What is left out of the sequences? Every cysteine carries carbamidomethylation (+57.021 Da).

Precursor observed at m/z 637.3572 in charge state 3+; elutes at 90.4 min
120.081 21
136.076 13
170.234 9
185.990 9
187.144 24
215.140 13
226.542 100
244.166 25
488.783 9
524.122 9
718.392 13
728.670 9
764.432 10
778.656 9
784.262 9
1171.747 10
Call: TLVVDHVIMALGFGGGVPK [60%]
Measured neutral mass: 1909.050 Da
What each peak is:
- y_2, 244.166
- a_2, 187.144
- F immonium, 120.081
- y_8, 718.392
- b_2, 215.140
- b_7, 764.432

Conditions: Source organism: Fomitopsis pinicola. The protein sample was treated with trypsin for digestion. The spectra were recorded on Orbitrap Exploris 480.